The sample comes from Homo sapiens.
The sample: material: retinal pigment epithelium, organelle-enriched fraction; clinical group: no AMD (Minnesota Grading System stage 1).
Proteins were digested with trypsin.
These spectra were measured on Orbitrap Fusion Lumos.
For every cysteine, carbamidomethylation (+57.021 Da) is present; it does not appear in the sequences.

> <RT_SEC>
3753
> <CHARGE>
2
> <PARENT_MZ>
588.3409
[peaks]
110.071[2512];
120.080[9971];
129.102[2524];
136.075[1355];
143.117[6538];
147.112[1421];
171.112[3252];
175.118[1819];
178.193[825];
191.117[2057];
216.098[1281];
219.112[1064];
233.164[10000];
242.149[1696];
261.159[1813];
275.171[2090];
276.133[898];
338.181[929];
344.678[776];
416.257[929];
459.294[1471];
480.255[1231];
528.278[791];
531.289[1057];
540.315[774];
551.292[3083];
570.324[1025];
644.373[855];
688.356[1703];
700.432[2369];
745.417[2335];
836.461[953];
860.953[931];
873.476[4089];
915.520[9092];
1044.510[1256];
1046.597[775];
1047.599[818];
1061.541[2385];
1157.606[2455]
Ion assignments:
233.164 → a2
120.080 → F immonium
915.520 → y8
129.102 → y1-H2O
700.432 → y6
275.171 → y2
261.159 → b2
459.294 → y4
147.112 → y1
216.098 → internal SQ
570.324 → y5-NH3
Proposed peptide: FISQLQALQK 99%
PTMs: none
Theoretical neutral mass: 1174.6710 Da
Precursor error: -3.2 ppm
Bond coverage: 5 of 9
Order taken from the database: F1-I2, S3-Q4, L5-Q6, A7-L8
Another precursor seems to contribute: AVAFQNPQTHVIENLHAAAYR, 4+, precursor 588.30. Ions: b2 171.112, y1 175.118, b3 242.149, y2 338.181, y4 480.255, y5 551.292, y10 1157.606